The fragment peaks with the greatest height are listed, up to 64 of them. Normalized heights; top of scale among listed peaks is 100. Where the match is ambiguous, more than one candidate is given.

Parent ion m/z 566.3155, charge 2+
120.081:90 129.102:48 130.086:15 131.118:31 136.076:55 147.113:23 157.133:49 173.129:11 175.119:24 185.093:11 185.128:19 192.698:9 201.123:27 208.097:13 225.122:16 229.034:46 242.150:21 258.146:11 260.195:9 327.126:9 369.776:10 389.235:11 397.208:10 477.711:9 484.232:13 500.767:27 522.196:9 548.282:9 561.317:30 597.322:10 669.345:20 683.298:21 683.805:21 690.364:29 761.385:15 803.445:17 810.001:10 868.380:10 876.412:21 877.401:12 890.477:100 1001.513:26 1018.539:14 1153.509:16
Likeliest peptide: IQSLEATIEK
ID confidence: 99%
Molecular formula: C49H86N12O18; Error: -1.6 ppm; Bond coverage: 7 of 9; Organism: Homo sapiens
Fragment assignments: 129.102 is y1-H2O | 130.086 is y1-NH3 | 147.113 is y1 | 225.122 is b2-NH3 | 242.150 is b2 | 258.146 is y2-H2O | 389.235 is y3 | 500.767 is y9-H2O++ | 561.317 is y5 | 690.364 is y6 | 803.445 is y7 | 890.477 is y8 | 1001.513 is y9-NH3 | 1018.539 is y9

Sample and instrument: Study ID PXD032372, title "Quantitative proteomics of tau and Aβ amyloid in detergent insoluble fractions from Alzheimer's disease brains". Taxonomy: Homo sapiens. Recorded for this sample: material: frontal cortex; clinical group: Alzheimer's disease. The digestion used trypsin. MS instrument: Orbitrap Eclipse | fragmentation: HCD.